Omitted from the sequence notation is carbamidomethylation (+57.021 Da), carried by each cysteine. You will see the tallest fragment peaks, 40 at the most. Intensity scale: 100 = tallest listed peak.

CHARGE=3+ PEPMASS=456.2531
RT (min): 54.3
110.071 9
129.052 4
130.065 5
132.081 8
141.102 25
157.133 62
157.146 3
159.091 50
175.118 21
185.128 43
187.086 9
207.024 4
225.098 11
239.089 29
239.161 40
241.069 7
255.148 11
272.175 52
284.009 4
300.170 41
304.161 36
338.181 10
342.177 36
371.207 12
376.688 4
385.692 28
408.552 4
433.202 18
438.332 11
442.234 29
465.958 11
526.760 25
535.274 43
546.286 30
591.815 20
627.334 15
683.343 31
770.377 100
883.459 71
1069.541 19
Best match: LALWLSHLEER
Match probability: 0.99
Modifications: none | Formula: C63H99N17O17 | Precursor mass error: -2.2 ppm | Protein match: Protein Smaug homolog 2 (SAMD4B, Q5PRF9) | Protein positions: 143-153 | Precursor neutral mass: 1365.737 Da | Residues the ladder does not order: none
Interpreted peaks: 770.377 (y6); 883.459 (y7); 157.133 (a2); 272.175 (internal LW-CO); 159.091 (imm(W)); 185.128 (b2); 535.274 (y8 2+); 300.170 (internal LW); 304.161 (y2); 342.177 (y5 2+); 683.343 (y5); 546.286 (y4); 442.234 (y7 2+); 385.692 (y6 2+); 526.760 (y8-NH3 2+); 175.118 (y1); 591.815 (y9 2+); 1069.541 (y8); 433.202 (y3); 627.334 (y10 2+); 371.207 (internal ALW); 225.098 (internal SH); 338.181 (internal LSH); 110.071 (imm(H)); 376.688 (y6-H2O 2+)

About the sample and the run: Species of origin: Homo sapiens. Acquired with HCD fragmentation.